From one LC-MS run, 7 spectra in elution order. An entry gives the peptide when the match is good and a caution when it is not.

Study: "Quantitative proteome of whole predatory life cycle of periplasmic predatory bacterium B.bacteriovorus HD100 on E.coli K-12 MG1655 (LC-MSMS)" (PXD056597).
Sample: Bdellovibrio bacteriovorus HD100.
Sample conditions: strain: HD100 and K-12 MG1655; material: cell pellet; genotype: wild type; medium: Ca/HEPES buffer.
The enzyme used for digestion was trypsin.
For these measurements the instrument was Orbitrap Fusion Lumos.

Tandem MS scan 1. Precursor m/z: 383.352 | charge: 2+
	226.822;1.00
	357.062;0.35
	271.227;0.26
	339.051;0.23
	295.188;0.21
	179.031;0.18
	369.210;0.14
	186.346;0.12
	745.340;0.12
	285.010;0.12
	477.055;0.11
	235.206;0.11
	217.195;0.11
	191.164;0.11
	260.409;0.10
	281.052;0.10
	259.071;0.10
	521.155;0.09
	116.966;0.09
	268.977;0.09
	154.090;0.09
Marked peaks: -
Candidate peptides: not identified

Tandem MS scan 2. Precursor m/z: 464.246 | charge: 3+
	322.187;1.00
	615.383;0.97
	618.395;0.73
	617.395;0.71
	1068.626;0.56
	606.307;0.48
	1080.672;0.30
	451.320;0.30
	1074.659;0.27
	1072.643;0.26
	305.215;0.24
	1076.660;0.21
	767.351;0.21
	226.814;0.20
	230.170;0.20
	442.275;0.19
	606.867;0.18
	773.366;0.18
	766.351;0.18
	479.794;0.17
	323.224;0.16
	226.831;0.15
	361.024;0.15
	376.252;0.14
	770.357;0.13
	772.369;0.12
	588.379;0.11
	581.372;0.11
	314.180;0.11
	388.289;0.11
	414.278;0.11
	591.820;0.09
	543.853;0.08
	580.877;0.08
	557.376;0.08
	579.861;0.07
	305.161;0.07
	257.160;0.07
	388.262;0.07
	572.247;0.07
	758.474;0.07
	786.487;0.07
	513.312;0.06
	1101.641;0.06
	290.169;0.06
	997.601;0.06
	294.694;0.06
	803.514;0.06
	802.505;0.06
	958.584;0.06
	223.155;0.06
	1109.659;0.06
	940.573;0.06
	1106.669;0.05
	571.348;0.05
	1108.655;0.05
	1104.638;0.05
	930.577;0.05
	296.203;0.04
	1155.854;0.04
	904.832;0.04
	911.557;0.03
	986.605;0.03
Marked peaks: -
Candidate peptides: no confident match

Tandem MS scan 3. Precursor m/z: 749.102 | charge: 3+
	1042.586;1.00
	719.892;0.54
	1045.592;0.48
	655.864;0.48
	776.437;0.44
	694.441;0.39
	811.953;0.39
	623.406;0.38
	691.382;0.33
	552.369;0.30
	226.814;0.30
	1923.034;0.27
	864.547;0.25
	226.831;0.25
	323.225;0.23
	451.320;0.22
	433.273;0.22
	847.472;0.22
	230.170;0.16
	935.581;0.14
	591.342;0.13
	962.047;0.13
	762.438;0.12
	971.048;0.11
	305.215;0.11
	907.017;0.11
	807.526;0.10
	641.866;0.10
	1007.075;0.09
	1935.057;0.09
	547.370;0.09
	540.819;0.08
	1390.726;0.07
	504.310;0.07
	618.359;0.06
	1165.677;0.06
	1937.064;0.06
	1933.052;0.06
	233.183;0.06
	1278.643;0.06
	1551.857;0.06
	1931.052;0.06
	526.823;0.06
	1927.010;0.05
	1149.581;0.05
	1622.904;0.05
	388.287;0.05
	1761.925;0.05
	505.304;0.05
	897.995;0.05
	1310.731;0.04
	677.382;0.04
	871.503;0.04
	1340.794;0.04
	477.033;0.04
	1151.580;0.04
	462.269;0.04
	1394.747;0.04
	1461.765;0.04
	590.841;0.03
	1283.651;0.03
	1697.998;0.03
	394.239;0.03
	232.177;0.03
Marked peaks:
y1+ +K[TMTpro]: 451.320
y2+ +T: 552.369
y3+ +A: 623.406
y5+ +LQ: 864.547
y6+ +A: 935.581
y11++: 907.017
b1+ +[TMTpro]-Q: 433.273
b6+: 1310.731
b6++: 655.864
b7++ +A: 691.382
b9+ +LQ: 1622.904
b9++: 811.953
b10++ +A: 847.472
b11++ +T: 897.995
intact tag: 305.215
Candidate peptides: {"[TMTpro]-QNDSEK[TMTpro]ALQATK[TMTpro]": 0.25, "[TMTpro]-QNDSEK[TMTpro]ALAQTK[TMTpro]": 0.10, "other": 0.65}
Two adjacent residues could be the other way round.

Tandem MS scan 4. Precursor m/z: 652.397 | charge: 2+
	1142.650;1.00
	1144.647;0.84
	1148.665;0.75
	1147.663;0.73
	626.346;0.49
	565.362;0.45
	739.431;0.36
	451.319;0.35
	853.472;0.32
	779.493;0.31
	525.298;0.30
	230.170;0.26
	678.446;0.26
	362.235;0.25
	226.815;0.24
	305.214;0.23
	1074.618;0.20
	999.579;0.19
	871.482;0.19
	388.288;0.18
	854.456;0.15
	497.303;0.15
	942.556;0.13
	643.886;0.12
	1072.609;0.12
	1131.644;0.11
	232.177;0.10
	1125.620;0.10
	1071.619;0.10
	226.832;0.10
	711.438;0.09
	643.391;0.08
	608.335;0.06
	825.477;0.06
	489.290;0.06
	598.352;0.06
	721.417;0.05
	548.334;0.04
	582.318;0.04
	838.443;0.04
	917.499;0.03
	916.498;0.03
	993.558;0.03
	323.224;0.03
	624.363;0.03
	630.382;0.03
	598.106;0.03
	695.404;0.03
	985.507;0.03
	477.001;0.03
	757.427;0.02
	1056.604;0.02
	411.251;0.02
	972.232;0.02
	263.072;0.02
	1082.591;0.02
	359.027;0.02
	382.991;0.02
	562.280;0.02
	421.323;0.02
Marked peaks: -
Candidate peptides: unknown

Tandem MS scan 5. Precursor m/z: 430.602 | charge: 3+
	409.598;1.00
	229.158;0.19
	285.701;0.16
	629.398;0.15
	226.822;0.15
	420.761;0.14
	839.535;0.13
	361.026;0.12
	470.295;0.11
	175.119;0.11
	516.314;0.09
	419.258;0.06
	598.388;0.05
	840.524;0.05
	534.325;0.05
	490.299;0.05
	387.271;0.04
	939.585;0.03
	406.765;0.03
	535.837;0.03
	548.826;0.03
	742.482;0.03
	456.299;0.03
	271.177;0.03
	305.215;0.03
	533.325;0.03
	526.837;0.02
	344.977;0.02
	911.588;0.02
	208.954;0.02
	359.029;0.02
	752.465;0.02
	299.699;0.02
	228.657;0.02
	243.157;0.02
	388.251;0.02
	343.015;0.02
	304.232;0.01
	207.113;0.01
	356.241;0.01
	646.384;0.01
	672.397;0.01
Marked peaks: -
Candidate peptides: unknown

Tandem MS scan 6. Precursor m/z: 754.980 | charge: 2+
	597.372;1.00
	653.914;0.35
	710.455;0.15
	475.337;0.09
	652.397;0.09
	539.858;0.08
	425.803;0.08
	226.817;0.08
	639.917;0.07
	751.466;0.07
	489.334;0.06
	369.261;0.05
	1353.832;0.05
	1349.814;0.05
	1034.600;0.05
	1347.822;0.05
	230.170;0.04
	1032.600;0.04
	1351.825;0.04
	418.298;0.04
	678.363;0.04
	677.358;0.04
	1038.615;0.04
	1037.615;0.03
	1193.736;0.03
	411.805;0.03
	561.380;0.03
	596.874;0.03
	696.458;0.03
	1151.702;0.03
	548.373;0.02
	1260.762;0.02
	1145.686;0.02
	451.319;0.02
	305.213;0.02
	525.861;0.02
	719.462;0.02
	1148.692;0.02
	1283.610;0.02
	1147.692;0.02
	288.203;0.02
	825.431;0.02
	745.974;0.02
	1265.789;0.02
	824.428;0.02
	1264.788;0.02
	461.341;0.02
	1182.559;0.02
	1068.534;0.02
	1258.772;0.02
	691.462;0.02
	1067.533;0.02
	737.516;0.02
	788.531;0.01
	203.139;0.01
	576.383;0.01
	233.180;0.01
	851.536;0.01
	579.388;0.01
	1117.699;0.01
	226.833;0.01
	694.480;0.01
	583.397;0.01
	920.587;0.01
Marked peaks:
y2+ +LA: 203.139
b1+ +[TMTpro]-K[TMTpro]: 737.516
b4++ +IVE: 539.858
b5+ +D: 1193.736
b5++: 597.372
b6++ +L: 653.914
b7++ +L: 710.455
precursor-H2O++: 745.974
intact tag: 305.213
Candidate peptides: {"[TMTpro]-K[TMTpro]IVEDLLA": 0.65, "other": 0.35}

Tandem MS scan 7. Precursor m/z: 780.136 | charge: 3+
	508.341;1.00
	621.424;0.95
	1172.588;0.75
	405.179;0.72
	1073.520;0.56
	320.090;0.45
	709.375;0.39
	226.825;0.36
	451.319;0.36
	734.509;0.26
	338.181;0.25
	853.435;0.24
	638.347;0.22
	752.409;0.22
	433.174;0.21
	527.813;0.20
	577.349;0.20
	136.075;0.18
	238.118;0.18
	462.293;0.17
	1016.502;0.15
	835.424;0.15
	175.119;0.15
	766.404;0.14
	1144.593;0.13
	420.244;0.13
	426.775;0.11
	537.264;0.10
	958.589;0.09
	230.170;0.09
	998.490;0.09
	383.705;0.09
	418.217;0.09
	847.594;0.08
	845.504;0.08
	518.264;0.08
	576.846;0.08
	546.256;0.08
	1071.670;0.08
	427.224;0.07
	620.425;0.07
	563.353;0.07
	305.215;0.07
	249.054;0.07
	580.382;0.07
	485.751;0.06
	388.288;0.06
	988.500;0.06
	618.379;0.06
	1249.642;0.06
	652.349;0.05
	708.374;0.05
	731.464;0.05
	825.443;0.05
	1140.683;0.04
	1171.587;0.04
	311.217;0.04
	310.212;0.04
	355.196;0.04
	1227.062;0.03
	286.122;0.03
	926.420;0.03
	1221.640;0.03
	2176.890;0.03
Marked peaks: -
Candidate peptides: none found